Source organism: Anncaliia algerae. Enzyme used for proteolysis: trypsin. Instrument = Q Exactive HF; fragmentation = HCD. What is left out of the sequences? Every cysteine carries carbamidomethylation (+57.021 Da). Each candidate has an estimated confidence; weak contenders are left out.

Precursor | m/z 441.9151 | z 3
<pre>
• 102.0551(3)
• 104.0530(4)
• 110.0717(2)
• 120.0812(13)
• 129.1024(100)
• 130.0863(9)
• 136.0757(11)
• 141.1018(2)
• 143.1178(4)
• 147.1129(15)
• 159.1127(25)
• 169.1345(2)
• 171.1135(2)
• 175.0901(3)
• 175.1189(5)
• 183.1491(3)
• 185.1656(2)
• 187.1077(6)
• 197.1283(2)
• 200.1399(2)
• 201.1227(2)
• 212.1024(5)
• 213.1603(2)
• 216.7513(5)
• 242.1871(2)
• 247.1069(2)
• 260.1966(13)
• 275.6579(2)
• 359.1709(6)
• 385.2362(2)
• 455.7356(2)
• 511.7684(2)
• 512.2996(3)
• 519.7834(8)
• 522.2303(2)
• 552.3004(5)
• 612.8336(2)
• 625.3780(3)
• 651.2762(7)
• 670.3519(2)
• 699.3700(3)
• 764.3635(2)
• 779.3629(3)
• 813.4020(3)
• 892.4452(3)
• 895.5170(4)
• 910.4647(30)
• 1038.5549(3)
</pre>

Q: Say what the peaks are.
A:
| m/z | ion |
|---|---|
| 147.1129 | y1 |
| 260.1966 | y2 |
| 552.3004 | y4 |
| 699.3700 | y5 |
| 910.4647 | y7 |
| 455.7356 | y7 2+ |
| 1038.5549 | y8 |
| 519.7834 | y8 2+ |
| 612.8336 | y10 2+ |
| 187.1077 | b2 |
| 129.1024 | y1-H2O |
| 130.0863 | y1-NH3 |
| 242.1871 | y2-H2O |
| 892.4452 | y7-H2O |
| 159.1127 | a2 |
| 212.1024 | internal-PN |
| 359.1709 | internal-PNF |
| 522.2303 | internal-PNFY |
| 651.2762 | internal-PNFYE |
| 764.3635 | internal-PNFYEL |
| 102.0551 | E immonium |
| 120.0812 | F immonium |
| 136.0757 | Y immonium |

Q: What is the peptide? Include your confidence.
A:
#1 VSVKPNFYELK | confident

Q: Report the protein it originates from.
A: Probable isoleucine--tRNA ligase, cytoplasmic (H312_02339, A0A059EZS8), residues 839 to 849.

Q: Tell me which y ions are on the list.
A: y1, y2, y4, y5, y7, y8 and y10.

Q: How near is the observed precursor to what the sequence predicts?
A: Referenced to the computed m/z of 441.9151, the error is 0.0 ppm.